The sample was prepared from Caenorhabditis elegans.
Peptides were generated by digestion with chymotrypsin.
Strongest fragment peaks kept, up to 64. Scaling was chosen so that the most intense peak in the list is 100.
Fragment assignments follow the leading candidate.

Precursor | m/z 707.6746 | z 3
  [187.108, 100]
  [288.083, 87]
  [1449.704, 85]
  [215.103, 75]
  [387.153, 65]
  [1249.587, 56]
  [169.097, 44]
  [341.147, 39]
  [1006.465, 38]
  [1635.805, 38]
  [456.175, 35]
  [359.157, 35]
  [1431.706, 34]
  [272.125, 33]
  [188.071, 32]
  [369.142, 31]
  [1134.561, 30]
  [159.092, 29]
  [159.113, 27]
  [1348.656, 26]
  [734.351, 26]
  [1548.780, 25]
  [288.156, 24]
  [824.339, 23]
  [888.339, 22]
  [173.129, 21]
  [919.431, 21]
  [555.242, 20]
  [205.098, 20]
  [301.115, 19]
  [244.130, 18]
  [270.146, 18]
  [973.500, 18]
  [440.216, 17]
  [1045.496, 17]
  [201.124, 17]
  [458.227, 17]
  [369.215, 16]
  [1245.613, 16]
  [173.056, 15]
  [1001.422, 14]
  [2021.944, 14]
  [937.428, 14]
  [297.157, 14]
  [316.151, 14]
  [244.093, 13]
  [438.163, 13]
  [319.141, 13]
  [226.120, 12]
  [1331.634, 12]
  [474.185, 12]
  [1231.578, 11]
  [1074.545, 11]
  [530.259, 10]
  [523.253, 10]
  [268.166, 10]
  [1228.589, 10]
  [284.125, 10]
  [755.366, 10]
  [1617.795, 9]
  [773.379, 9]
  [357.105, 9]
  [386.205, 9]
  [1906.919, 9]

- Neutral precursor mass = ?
  The neutral mass is 2120.002 Da, from (m/z − 1.00728) × 3.

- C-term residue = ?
  Tryptophan (W).

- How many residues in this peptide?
  It has 20 residues.

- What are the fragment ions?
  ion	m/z
y1	205.098
y2	319.141
y6	734.351
y8	919.431
y9	1006.465
y10	1134.561
y11	1249.587
y12	1348.656
y13	1449.704
y14	1548.780
y15	1635.805
y18	1906.919
y19	2021.944
b2	215.103
b3	272.125
b4	387.153
y11-H2O	1231.578
y12-NH3	1331.634
y13-H2O	1431.706
y15-H2O	1617.795
b4-H2O	369.142
b6-H2O	555.242
b8-H2O	755.366
a2	187.108
a3	244.130
a4	359.157
int(DG)	173.056
int(VT-CO)	173.129
int(VT)	201.124
int(SVT-H2O)	270.146
int(DGD)	288.083
int(SVT)	288.156
int(TVD)	316.151
int(QKE)	386.205
W immonium	159.092

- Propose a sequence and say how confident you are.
  1. VDGDVSVTVDKSGQKETGNW | 99%

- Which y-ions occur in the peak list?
  y1, y2, y6, y8, y9, y10, y11, y12, y13, y14, y15, y18 and y19.